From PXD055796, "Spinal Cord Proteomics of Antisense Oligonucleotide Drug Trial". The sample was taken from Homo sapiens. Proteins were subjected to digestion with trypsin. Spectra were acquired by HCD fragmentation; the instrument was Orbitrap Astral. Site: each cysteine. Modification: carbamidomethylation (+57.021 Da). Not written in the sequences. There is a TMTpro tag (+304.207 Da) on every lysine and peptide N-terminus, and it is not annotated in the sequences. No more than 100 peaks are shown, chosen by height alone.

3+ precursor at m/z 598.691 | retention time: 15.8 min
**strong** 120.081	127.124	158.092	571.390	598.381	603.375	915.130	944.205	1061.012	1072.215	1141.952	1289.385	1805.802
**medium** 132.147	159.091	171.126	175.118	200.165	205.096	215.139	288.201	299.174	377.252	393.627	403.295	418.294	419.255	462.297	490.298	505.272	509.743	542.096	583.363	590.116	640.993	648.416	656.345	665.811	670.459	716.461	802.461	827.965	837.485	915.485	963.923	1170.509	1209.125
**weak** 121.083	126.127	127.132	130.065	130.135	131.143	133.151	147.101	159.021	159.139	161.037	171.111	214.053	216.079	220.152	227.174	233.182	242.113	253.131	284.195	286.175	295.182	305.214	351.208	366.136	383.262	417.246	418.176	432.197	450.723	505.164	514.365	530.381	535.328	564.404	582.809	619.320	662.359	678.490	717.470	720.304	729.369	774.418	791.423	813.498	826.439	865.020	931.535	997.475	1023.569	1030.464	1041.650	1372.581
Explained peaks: {"175.12": "y1", "288.20": "y2", "514.37": "y4", "571.39": "y5", "670.46": "y6", "931.54": "y8", "419.26": "b2", "490.30": "b3", "603.38": "b4", "716.46": "b5", "1023.57": "b7", "158.09": "y1-NH3", "377.25": "y7-H2O²⁺", "462.30": "a3", "284.20": "int GIL", "383.26": "int VGIL", "418.18": "int CTVG", "120.08": "imm. F", "305.21": "cleaved tag", "126.13": "reporter", "127.12": "reporter", "127.13": "reporter", "130.14": "reporter", "131.14": "reporter", "132.15": "reporter", "133.15": "reporter", "121.08": "imm. F iso1", "717.47": "b5 iso1"}
First choice: GGALLFCTVGILLR
Reliability: firm, 99%
Modifications: only the fixed ones | Molecular formula: C76[13C]7H141N19[15N]2O20S | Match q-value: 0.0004 | Protein's organism: Homo sapiens | Neutral mass: 1793.051 Da | Residues whose order the peaks leave open: G1-G2